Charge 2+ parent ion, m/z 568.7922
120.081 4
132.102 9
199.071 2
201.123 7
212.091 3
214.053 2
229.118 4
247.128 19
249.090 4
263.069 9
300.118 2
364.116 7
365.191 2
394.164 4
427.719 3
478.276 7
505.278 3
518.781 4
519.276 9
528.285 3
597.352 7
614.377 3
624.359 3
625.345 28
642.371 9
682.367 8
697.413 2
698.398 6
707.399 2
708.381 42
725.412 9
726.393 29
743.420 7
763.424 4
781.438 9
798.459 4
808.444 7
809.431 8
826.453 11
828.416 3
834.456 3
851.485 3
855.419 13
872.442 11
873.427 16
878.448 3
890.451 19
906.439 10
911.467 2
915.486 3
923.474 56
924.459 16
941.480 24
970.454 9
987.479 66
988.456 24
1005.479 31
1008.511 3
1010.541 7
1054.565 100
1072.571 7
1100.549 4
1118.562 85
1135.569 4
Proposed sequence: QPRLFTM[Oxidation]DL (confident, 99%)
Modified residues: oxidation on M7
Calculated monoisotopic mass: 1135.5696 Da
Intensity explained: 34%
Cleavages seen: 6 of 8
Taxon: Homo sapiens
What each peak is: [(120.08, "imm F"), (132.10, "y1"), (229.12, "y2-H2O"), (247.13, "y2"), (364.12, "internal TM[Oxidation]D"), (365.19, "b3-NH3"), (394.16, "y3"), (478.28, "b4-NH3"), (614.38, "a5"), (624.36, "b5-H2O"), (625.35, "b5-NH3"), (642.37, "b5"), (725.41, "b6-H2O"), (726.39, "b6-NH3"), (743.42, "b6"), (826.45, "b7-CH4SO"), (872.44, "b7-H2O"), (873.43, "b7-NH3"), (890.45, "b7"), (911.47, "y7"), (941.48, "b8-CH4SO"), (988.46, "b8-NH3"), (1005.48, "b8"), (1008.51, "y8")]

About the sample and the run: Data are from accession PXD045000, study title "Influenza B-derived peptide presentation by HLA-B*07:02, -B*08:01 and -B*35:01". Organism of origin: Homo sapiens. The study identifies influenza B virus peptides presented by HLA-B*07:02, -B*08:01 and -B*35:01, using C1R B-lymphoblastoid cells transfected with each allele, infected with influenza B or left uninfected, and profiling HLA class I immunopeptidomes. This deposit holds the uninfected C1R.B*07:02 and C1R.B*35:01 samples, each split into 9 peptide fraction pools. Experimental condition: strain: C1R.B*07:02; material: B-lymphoblastoid cells; genotype: transfected with HLA-B*07:02; treatment: uninfected; extract: HLA class I peptides immunopurified with W6/32 antibody; fraction: pool 1. Which protease was used? None; the peptides were measured undigested. Instrument for these spectra: Q Exactive.